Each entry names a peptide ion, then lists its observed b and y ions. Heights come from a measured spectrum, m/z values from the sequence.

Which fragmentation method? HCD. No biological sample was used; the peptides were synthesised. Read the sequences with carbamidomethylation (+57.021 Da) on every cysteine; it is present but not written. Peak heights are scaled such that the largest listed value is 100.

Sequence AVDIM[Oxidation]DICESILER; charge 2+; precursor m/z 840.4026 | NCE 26
171.113 11 b(2)
175.119 11 y(1)
286.140 54 b(3)
304.162 17 y(2)
399.224 16 b(4)
417.246 29 y(3)
530.330 8 y(4)
546.259 13 b(5)
617.362 23 y(5)
641.294 22 y(10)^2+
661.286 15 b(6)
697.836 19 y(11)^2+
746.404 24 y(6)
755.350 8 y(12)^2+
774.370 11 b(7)
804.884 2 y(13)^2+
906.435 100 y(7)
934.401 3 b(8)
1019.519 24 y(8)
1063.443 3 b(9)
1134.546 57 y(9)
1150.475 2 b(10)
1263.560 3 b(11)
1281.581 53 y(10)
1376.644 2 b(12)
1394.665 4 y(11)
1509.692 9 y(12)

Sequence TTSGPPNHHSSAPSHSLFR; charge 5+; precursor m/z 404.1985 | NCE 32
175.119 22 y(1)
203.103 21 b(2)
322.187 18 y(2)
330.185 38 y(5)^2+
347.156 11 b(4)
373.701 16 y(6)^2+
409.207 3 y(11)^3+
422.227 50 y(7)^2+
435.271 25 y(3)
444.209 2 b(5)
454.894 8 y(12)^3+
457.746 7 y(8)^2+
492.908 4 y(13)^3+
522.303 100 y(4)
525.259 27 y(14)^3+
528.238 2 b(16)^3+
544.778 13 y(10)^2+
557.610 13 y(15)^3+
613.307 17 y(11)^2+
639.310 9 y(18)^3+
659.362 19 y(5)
681.837 7 y(12)^2+
746.394 31 y(6)
787.385 11 y(14)^2+
843.447 39 y(7)
914.484 6 y(8)
1001.516 9 y(9)
1088.548 18 y(10)
1225.607 3 y(11)

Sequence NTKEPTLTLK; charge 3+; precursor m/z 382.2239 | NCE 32
147.113 93 y(1)
181.126 2 y(3)^2+
216.098 7 b(2)
237.668 2 y(4)^2+
260.197 56 y(2)
336.718 10 y(6)^2+
344.193 7 b(3)
361.245 100 y(3)
473.235 31 b(4)
474.329 68 y(4)
570.288 2 b(5)
575.376 20 y(5)
671.336 3 b(6)
672.429 41 y(6)
801.472 14 y(7)

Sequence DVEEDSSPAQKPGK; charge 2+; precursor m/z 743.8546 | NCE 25
147.113 10 y(1)
215.103 40 b(2)
301.187 96 y(3)
344.145 28 b(3)
429.282 27 y(4)
473.188 18 b(4)
557.341 11 y(5)
572.286 41 y(11)^2+
588.215 26 b(5)
636.807 100 y(12)^2+
675.247 16 b(6)
686.341 22 y(13)^2+
725.430 71 y(7)
762.279 9 b(7)
812.462 38 y(8)
899.495 36 y(9)
930.369 13 b(9)
1014.521 45 y(10)
1058.427 17 b(10)
1143.564 28 y(11)
1186.522 14 b(11)
1272.607 18 y(12)

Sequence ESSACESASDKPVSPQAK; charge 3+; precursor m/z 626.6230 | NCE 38
147.113 13 y(1)
217.082 12 b(2)
218.150 22 y(2)
304.114 3 b(3)
346.208 6 y(3)
363.711 9 y(7)^2+
427.758 6 y(8)^2+
443.261 63 y(4)
528.788 7 y(10)^2+
530.293 39 y(5)
535.182 4 b(5)
564.306 8 y(11)^2+
607.822 31 y(12)^2+
629.362 9 y(6)
672.344 20 y(13)^2+
726.414 100 y(7)
752.359 28 y(14)^2+
787.878 6 y(15)^2+
831.394 6 y(16)^2+
854.509 17 y(8)
969.536 10 y(9)
1056.568 16 y(10)
1127.605 7 y(11)
1214.638 12 y(12)
1343.680 3 y(13)

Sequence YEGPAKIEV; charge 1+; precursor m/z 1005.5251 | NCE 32
293.113 9 b(2)
350.135 20 b(3)
447.187 3 b(4)
488.308 33 y(4)
518.225 31 b(5)
559.345 2 y(5)
646.320 56 b(6)
656.398 17 y(6)
713.419 39 y(7)
759.404 100 b(7)
842.462 5 y(8)
888.446 43 b(8)

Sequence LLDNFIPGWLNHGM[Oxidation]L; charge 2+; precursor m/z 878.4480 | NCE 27
227.175 2 b(2)
456.245 2 b(4)
587.261 3 y(5)
603.314 15 b(5)
700.345 6 y(6)
716.398 11 b(6)
943.445 4 y(8)
1040.498 100 y(9)
1153.582 8 y(10)
1300.651 5 y(11)
1529.721 2 y(13)

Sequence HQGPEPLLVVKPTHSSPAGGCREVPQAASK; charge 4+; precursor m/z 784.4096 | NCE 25
147.113 10 y(1)
234.145 13 y(2)
266.125 54 b(2)
305.182 7 y(3)
436.735 8 b(8)^2+
549.242 7 b(5)
601.330 9 y(6)
646.315 22 y(19)^3+
689.013 16 y(20)^3+
714.357 9 y(14)^2+
759.378 13 b(7)
801.389 10 y(16)^2+
862.799 18 y(25)^3+
869.918 15 y(17)^2+
872.462 23 b(8)
920.442 10 y(18)^2+
938.164 16 y(27)^3+
938.507 13 b(18)^2+
957.171 79 y(28)^3+
968.968 100 y(19)^2+
971.531 29 b(9)
999.857 8 y(29)^3+
1033.016 14 y(20)^2+
1070.599 34 b(10)
1198.694 11 b(11)

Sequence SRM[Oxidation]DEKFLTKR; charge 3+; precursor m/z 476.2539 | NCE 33
175.119 51 y(1)
244.140 6 b(2)
259.176 5 y(4)^2+
303.214 15 y(2)
332.711 15 y(5)^2+
396.758 5 y(6)^2+
404.262 70 y(3)
455.708 15 b(7)^2+
461.279 12 y(7)^2+
506.203 43 b(4)
517.346 99 y(4)
635.245 27 b(5)
664.414 100 y(5)
763.340 14 b(6)
792.509 5 y(6)